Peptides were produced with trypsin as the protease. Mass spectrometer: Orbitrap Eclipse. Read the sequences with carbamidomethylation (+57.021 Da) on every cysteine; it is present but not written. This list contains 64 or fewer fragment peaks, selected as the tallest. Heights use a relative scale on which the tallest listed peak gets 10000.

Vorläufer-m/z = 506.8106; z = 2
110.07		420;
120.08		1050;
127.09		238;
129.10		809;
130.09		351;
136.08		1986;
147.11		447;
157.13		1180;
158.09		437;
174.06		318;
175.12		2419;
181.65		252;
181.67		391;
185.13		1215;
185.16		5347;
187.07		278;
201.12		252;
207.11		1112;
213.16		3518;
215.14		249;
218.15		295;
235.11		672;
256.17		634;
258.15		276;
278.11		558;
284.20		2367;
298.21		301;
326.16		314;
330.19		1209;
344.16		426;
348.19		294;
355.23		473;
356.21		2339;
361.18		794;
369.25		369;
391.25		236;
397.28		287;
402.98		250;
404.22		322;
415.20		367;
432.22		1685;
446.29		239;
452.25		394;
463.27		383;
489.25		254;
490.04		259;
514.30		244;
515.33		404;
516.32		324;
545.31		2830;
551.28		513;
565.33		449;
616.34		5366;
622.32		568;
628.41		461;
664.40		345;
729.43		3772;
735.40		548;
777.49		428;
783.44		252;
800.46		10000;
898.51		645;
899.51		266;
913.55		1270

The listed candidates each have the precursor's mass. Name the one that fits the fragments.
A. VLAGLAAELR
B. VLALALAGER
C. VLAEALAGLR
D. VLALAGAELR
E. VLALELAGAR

B = VLALALAGER.

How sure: 0.99
Peak labels: 175.12 [y1 +R]; 361.18 [y3 +GE]; 432.22 [y4 +A]; 545.31 [y5 +L]; 616.34 [y6 +A]; 729.43 [y7 +L]; 800.46 [y8 +A]; 913.55 [y9 +L]; 213.16 [b2 +VL]; 284.20 [b3 +A]; 397.28 [b4 +L]; 158.09 [y1-NH3]; 344.16 [y3-NH3]; 415.20 [y4-NH3]; 356.21 [y7-H2O^2+]; 185.16 [a2]; 157.13 [LA-CO internal]; 185.13 [LA internal]; 187.07 [GE internal]; 256.17 [ALA internal]; 298.21 [LAL internal]; 369.25 [LALA internal]
Probable co-eluting peptide: YALVIYAAK/2 at m/z 506.30, with 147.11 [y1]; 218.15 [y2]; 235.11 [b2]; 348.19 [b3]; 452.25 [y4]; 565.33 [y5]; 664.40 [y6]; 777.49 [y7]